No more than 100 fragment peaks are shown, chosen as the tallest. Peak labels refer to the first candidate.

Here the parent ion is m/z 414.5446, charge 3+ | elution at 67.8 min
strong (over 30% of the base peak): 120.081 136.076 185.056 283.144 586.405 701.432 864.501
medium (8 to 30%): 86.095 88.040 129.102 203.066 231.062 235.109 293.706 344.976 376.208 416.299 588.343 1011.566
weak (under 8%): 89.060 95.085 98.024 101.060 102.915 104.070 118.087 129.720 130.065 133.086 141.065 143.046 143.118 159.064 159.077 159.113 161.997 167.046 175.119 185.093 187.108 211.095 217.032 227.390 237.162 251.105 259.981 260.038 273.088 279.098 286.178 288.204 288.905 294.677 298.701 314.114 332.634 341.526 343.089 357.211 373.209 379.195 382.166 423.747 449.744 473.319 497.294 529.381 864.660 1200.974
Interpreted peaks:
| m/z | ion |
|---|---|
| 288.20 | y2 +RL |
| 416.30 | y3 +K |
| 529.38 | y4 +I |
| 586.41 | y5 +G |
| 293.71 | y5^2 |
| 701.43 | y6 +D |
| 864.50 | y7 +Y |
| 1011.57 | y8 +F |
| 231.06 | b2 +DD |
| 423.75 | y7-H2O^2 |
| 88.04 | a1 |
| 203.07 | a2 |
| 251.11 | internal-YD-CO |
| 279.10 | internal-YD |
| 86.10 | imm L/I |
| 120.08 | imm F |
| 136.08 | imm Y |
Best match: DDFYDGIKRL, 0.99
Modified residues: none
Error: +2.5 ppm
Intensity explained: 66%
From protein: Cyclin-I (CCNI, Q14094)
Location: 331-340
Order not shown by the fragments: R9-L10

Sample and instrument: The material is from Homo sapiens. Sample conditions: extract: MHC class I immunoprecipitated peptides. No protease digestion was performed before the peptides were measured. Spectrometer: orbitrap.